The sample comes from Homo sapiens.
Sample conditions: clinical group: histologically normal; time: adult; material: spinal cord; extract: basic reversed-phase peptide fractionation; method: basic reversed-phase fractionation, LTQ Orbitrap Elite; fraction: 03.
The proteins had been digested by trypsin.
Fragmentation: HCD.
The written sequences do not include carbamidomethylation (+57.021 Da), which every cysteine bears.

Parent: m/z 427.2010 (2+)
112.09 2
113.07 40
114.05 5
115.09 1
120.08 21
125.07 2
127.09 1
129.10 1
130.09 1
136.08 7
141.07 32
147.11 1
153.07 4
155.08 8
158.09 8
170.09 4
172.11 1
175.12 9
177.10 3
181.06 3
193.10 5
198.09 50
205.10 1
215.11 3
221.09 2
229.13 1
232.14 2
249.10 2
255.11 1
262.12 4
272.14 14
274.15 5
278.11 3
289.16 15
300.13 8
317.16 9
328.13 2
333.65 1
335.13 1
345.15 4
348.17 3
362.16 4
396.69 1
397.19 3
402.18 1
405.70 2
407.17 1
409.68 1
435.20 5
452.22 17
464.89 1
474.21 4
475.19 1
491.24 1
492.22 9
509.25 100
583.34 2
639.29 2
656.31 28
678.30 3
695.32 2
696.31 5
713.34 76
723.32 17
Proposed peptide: [+43.0058]-PGFGYGGR
Probability correct: 99%
Runners-up: n/a
Modifications: carbamylation on the N-terminus | Elemental formula: C38H52N12O11 | Precursor error: -0.5 ppm | Share of listed intensity explained: 83% | Protein: Myelin basic protein (MBP, P02686) | Protein's organism: Homo sapiens | Observed mass: 852.387 Da | Order not fixed by the main ion series: none
Labelled peaks: 112.09: R-17 immonium, 113.07: a1, 120.08: F immonium, 136.08: Y immonium, 141.07: b1, 158.09: y1-17, 170.09: a2, 175.12: y1, 177.10: int GF-28, 193.10: int GY-28, 198.09: b2, 205.10: int GF, 215.11: y2-17, 221.09: int GY, 232.14: y2, 262.12: int GFG, 272.14: y3-17, 278.11: int GYG, 289.16: y3, 317.16: a3, 335.13: int GYGG, 345.15: b3, 402.18: b4, 435.20: y4-17, 452.22: y4, 492.22: y5-17, 509.25: y5, 639.29: y6-17, 656.31: y6, 696.31: y7-17, 713.34: y7